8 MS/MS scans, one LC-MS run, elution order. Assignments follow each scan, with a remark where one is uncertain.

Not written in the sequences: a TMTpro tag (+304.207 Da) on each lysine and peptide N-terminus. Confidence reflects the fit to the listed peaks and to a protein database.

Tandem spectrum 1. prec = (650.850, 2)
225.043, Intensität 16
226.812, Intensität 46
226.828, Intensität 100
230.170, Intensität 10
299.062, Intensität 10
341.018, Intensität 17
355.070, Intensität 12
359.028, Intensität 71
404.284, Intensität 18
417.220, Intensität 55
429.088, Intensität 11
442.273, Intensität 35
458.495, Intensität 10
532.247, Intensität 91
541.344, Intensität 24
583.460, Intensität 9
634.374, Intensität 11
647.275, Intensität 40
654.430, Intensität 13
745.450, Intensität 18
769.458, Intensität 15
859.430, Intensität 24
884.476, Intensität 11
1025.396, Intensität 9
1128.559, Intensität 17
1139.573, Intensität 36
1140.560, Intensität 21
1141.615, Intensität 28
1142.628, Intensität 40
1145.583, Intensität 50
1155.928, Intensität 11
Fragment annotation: 417.220 y4 | 442.273 b1 | 532.247 y5 | 541.344 b2 | 647.275 y6 | 654.430 b3 | 769.458 b4 | 859.430 y8 | 884.476 b5
Candidate: HVLN[Deamidated]DNAGR, very strong, 99%
Modified residues: deamidation on N4 | Chemical formula: C48[13C]7H90N16[15N]2O18 | Protein match: Pyruvate dehydrogenase E1 component (ace, Q6MQR6) | Measured neutral mass: 1299.685 Da

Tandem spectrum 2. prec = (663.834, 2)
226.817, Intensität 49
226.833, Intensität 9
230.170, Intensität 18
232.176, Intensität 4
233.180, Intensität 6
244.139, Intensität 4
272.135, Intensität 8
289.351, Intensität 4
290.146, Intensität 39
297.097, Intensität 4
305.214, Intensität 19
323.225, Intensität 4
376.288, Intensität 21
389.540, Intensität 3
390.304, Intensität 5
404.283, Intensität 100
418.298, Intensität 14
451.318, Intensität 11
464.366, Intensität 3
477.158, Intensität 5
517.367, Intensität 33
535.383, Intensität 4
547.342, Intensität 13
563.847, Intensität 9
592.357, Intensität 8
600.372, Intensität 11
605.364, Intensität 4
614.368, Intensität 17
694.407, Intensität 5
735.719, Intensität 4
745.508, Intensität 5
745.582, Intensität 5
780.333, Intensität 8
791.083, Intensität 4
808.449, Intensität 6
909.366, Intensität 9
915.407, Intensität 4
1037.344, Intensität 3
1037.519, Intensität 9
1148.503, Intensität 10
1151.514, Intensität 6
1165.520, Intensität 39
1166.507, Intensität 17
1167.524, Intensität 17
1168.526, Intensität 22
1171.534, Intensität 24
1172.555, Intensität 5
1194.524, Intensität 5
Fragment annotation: 272.135 y2-H2O | 290.146 y2 | 305.214 cleaved tag | 390.304 a1 | 418.298 b1 | 547.342 b2 | 694.407 b3 | 780.333 y6 | 808.449 b4 | 909.366 y7 | 1037.519 b6
Candidate: LEFNNDN[Deamidated]R, very strong, 99%
Modified residues: deamidation on N7 | Chemical formula: C50[13C]7H88N14[15N]2O20 | Measured neutral mass: 1325.653 Da

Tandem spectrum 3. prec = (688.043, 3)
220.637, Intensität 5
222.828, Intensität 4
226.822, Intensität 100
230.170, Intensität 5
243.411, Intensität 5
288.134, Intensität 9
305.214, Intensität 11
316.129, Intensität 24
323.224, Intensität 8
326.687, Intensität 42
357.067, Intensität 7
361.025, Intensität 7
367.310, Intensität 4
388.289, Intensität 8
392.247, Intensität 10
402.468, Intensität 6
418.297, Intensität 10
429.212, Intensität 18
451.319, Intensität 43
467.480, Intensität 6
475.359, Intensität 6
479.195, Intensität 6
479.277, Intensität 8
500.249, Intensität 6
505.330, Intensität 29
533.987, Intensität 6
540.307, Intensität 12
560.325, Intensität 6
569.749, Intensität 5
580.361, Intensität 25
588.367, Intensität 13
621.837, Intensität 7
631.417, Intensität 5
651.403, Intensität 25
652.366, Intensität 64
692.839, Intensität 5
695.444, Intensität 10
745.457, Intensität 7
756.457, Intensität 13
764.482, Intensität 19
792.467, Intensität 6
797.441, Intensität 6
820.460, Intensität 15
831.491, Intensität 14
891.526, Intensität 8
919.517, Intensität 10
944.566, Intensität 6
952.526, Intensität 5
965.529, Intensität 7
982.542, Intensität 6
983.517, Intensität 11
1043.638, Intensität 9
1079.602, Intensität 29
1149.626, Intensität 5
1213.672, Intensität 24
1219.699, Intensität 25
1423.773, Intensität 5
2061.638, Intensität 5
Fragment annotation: 305.214 cleaved tag | 392.247 b1 | 429.212 internal PW[Dioxidation]L | 451.319 y1 | 479.195 internal YPW[Dioxidation] | 500.249 internal PW[Dioxidation]LA | 505.330 b2 | 540.307 y6++ | 580.361 y2 | 588.367 b3-CH4SO | 621.837 y7++ | 651.403 y3 | 652.366 b3 | 756.457 b5-CH4SO | 764.482 y4 | 820.460 b5 | 919.517 b6-CH4SO | 965.529 y5-NH3 | 982.542 y5 | 983.517 b6 | 1079.602 y6
Candidate: SIM[Oxidation]PAYPW[Dioxidation]LAEK, strong, 90%
Modified residues: oxidation on M3 and dioxidation on W8 | Chemical formula: C83[13C]14H150N16[15N]4O26S | Protein match: cytochrome-c oxidase (fixN, Q6MK05) | Measured neutral mass: 2061.107 Da

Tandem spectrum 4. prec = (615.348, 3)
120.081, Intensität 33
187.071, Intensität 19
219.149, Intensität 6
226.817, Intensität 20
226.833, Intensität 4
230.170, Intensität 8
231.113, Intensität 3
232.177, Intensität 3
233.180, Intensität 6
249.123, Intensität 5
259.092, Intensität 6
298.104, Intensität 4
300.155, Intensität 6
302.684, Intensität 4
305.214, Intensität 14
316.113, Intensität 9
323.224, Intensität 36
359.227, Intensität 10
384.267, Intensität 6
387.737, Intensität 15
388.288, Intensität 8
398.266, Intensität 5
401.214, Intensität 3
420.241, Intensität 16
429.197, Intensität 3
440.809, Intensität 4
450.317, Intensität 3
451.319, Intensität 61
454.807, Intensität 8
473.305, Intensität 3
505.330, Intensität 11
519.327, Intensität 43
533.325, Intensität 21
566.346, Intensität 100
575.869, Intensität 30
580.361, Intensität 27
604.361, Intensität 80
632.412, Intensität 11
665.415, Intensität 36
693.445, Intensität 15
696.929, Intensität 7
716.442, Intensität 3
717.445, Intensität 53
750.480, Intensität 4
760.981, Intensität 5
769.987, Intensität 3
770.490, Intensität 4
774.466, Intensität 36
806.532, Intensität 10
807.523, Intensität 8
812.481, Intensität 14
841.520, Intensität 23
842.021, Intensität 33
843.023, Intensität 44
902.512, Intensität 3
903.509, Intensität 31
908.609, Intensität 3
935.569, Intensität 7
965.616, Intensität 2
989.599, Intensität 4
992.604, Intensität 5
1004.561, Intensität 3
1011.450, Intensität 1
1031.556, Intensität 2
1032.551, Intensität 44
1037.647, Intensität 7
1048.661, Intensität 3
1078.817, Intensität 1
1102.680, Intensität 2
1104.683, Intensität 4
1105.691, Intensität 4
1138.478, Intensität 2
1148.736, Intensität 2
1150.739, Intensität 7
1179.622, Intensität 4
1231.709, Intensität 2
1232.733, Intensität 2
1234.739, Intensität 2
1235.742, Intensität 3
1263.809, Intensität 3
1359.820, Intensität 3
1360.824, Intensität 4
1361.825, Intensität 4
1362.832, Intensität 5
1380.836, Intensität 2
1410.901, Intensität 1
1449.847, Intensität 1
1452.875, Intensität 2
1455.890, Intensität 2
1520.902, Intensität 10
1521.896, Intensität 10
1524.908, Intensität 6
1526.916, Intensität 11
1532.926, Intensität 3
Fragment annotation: 120.081 F immonium | 187.071 internal GE | 259.092 internal EE | 298.104 internal GEE-H2O | 300.155 internal LGE | 305.214 cleaved tag | 316.113 internal GEE | 420.241 b1 | 429.197 internal LGEE | 451.319 y1 | 505.330 a2 | 533.325 b2 | 566.346 y2 | 604.361 b3 | 665.415 y3 | 717.445 b4 | 774.466 b5 | 812.481 y4 | 903.509 b6 | 1004.561 a7 | 1032.551 b7 | 1179.622 b8
Candidate: DIALGEEFVN[Deamidated]K, very strong, 99%
Modified residues: deamidation on N10 | Chemical formula: C71[13C]14H136N14[15N]4O26 | Measured neutral mass: 1843.022 Da

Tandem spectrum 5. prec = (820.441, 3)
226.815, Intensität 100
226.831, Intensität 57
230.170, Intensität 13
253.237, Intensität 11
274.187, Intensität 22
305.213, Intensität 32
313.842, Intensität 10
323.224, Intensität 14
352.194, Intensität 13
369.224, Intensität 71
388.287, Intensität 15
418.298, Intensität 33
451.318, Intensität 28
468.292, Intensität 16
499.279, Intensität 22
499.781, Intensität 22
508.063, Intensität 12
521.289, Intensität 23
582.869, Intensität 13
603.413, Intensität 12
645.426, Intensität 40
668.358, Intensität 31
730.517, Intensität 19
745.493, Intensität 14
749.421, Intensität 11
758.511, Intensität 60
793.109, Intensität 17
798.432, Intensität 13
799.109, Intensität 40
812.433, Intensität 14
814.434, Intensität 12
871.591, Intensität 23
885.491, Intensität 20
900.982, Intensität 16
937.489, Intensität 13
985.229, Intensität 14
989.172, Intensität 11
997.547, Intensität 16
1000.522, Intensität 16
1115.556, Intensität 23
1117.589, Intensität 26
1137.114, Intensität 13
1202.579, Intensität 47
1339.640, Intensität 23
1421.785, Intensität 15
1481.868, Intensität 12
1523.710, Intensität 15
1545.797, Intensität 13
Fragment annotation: 305.213 cleaved tag | 352.194 y3-NH3 | 369.224 y3 | 418.298 b1 | 468.292 y4 | 645.426 b4 | 730.517 a5 | 758.511 b5 | 814.434 precursor-NH3+++ | 871.591 b6 | 885.491 y8 | 1000.522 y9 | 1115.556 y10 | 1202.579 y11 | 1339.640 y12
Candidate: LIGGLIM[Oxidation]THSDDNGFVVPPR at M+1, very strong, 99%
Modified residues: oxidation on M7 | Chemical formula: C103[13C]7H177N27[15N]2O32S | Protein match: Proline--tRNA ligase (proS, Q6MIW2) | Measured neutral mass: 2458.301 Da (M+1 peak)

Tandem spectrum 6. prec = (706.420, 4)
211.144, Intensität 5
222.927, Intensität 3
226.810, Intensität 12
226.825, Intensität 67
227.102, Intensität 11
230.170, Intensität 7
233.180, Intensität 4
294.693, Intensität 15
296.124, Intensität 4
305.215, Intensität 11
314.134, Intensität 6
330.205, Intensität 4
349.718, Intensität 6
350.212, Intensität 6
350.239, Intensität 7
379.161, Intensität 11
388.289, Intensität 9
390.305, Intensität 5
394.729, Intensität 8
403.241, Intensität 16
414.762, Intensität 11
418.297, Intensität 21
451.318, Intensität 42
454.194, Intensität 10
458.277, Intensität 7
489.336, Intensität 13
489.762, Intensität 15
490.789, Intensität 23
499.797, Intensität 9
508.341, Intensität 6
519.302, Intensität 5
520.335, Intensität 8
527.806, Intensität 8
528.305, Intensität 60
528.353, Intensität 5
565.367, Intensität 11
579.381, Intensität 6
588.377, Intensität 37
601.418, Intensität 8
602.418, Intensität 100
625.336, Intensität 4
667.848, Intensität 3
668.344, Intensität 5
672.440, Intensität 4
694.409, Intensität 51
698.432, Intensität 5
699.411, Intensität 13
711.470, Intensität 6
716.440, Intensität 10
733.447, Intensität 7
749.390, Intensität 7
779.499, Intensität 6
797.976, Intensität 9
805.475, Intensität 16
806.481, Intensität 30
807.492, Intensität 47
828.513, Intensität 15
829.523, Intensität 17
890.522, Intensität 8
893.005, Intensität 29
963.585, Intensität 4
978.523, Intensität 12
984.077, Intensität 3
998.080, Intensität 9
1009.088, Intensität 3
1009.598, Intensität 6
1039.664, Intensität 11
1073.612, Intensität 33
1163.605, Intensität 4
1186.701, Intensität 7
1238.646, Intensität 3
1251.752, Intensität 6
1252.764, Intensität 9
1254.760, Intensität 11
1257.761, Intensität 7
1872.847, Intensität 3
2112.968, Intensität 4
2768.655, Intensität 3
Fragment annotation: 294.693 y2++ | 305.215 cleaved tag | 350.212 y3-NH3++ | 390.305 a1 | 418.297 b1 | 451.318 y1 | 520.335 y6++ | 565.367 b2 | 588.377 y2 | 694.409 b3 | 699.411 y3-NH3 | 716.440 y3 | 733.447 b7++ | 779.499 a4 | 797.976 b8++ | 807.492 b4 | 829.523 y4 | 998.080 y11-H2O++ | 1039.664 y6
Candidate: LFEIPEKEWPIIQHK at M+3, strong, 90%
Modified residues: only the fixed ones | Chemical formula: C116[13C]21H214N24[15N]6O32 | Protein match: Gamma-glutamylcyclotransferase (Bd1350, Q6MNB0) | Measured neutral mass: 2821.651 Da (M+3 peak)

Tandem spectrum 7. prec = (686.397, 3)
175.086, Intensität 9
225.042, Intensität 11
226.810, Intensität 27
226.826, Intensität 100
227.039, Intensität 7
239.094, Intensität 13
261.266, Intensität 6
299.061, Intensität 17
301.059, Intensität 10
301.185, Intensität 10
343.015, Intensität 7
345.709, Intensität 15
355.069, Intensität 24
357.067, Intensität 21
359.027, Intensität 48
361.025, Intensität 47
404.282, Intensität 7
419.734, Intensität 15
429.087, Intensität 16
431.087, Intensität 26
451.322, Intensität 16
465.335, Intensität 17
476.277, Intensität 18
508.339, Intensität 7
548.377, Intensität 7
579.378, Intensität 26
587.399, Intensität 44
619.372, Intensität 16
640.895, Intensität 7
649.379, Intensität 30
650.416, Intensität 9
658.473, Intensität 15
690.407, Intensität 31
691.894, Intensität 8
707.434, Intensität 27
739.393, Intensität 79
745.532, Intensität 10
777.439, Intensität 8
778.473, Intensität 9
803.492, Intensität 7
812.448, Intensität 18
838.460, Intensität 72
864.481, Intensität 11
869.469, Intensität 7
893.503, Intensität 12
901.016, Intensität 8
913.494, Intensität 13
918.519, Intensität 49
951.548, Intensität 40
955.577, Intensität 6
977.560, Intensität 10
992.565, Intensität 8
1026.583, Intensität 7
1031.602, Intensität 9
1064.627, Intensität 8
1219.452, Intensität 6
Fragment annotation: 404.282 b1 | 451.322 y1 | 619.372 b3 | 649.379 y3 | 690.407 b4 | 803.492 b5 | 812.448 y4 | 913.494 y5 | 918.519 b6 | 1026.583 y6 | 1031.602 b7
Candidate: VSQALDILTYTN[Ammonia-loss]K, moderate, 75%
Measured neutral mass: 2056.169 Da

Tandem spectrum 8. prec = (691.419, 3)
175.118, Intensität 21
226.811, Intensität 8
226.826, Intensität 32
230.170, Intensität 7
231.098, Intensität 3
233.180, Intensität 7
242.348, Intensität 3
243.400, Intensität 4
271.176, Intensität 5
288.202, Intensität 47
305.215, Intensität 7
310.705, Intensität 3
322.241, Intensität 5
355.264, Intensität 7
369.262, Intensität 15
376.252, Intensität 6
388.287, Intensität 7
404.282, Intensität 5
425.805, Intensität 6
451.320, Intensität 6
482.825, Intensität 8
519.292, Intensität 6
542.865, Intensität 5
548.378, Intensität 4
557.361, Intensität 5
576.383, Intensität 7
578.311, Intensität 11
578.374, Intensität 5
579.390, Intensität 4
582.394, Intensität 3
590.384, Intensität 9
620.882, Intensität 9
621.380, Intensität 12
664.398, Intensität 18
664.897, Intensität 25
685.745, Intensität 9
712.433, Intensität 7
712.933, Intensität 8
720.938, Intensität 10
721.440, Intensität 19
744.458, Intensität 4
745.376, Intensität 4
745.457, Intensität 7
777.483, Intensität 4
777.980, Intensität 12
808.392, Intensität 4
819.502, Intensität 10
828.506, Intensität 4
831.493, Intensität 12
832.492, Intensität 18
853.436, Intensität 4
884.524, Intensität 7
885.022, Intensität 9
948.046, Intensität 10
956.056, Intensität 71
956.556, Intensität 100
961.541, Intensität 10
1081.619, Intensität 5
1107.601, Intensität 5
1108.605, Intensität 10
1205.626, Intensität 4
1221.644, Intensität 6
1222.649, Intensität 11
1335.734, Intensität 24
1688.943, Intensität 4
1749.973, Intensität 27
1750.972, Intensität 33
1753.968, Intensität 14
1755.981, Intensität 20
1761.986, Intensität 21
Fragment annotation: 175.118 y1 | 271.176 y2-NH3 | 288.202 y2 | 305.215 cleaved tag | 369.262 b1++ | 425.805 b2++ | 482.825 b3++ | 620.882 b5++ | 621.380 b5++ 13C | 664.398 b6++ | 664.897 b6++ 13C | 712.433 b7-NH3++ | 712.933 b7-NH3++ 13C | 720.938 b7++ | 721.440 b7++ 13C | 744.458 y6 | 745.457 y6 13C | 777.483 b8++ | 777.980 b8++ 13C | 819.502 b9-NH3++ | 831.493 y7 | 832.492 y7 13C | 1107.601 y9 | 1108.605 y9 13C | 1221.644 y10 | 1222.649 y10 13C
Candidate: KLNFESILTELR at M+1, very strong, 99%
Modified residues: only the fixed ones | Chemical formula: C82[13C]14H161N19[15N]4O26 | Measured neutral mass: 2071.235 Da (M+1 peak)

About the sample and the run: Digested with trypsin. MS used: Orbitrap Fusion Lumos.